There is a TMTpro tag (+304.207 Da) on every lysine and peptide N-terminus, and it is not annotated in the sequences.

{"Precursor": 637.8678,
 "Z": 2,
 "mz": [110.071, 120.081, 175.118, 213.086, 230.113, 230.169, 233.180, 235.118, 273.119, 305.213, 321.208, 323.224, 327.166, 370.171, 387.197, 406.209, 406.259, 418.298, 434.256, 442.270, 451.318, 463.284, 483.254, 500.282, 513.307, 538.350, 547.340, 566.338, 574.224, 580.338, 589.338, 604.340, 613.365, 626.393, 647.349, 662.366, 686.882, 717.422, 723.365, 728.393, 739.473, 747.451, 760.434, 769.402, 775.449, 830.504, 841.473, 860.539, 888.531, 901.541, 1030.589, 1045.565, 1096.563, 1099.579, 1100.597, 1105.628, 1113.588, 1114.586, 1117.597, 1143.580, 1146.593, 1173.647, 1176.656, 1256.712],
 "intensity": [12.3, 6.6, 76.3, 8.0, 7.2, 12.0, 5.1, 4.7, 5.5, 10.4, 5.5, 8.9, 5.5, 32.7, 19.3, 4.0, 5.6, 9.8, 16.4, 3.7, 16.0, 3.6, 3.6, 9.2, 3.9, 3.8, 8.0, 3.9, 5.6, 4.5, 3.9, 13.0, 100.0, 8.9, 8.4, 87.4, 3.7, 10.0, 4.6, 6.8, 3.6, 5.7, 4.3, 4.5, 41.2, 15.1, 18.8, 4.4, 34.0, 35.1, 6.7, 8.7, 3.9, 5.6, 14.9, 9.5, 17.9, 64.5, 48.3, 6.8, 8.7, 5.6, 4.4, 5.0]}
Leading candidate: EIDILPDR
Probability: 0.99
Other contenders: none close
PTMs: only the fixed ones; Chemical formula: C50[13C]7H96N12[15N]2O18; Precursor error: +0.6 ppm; Share of listed intensity explained: 52%; Bonds covered: 6 of 7; Protein match: [Pyruvate dehydrogenase (acetyl-transferring)] kinase isozyme 4, mitochondrial (Pdk4, O70571); Protein positions: 71-78; Observed mass: 1273.721 Da
What each peak is: 175.118 = y1 | 387.197 = y3 | 500.282 = y4 | 613.365 = y5 | 728.393 = y6 | 841.473 = y7 | 434.256 = b1 | 547.340 = b2 | 662.366 = b3 | 775.449 = b4 | 888.531 = b5 | 273.119 = y2-NH3 | 370.171 = y3-NH3 | 483.254 = y4-NH3 | 406.259 = a1 | 747.451 = a4 | 860.539 = a5 | 213.086 = int(PD) | 305.213 = cleaved tag

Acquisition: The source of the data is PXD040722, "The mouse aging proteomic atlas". The sample under study is from Mus musculus. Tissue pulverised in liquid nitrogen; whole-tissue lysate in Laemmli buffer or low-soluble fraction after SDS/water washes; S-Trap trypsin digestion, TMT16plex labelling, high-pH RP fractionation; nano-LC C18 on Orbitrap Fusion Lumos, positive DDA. Experimental condition: strain: C57BL/6J; genotype: wild type; mixed in run: ages 6, 15, 24 and 30 months. Protease for the digest: trypsin. The spectra were recorded on Orbitrap Fusion Lumos.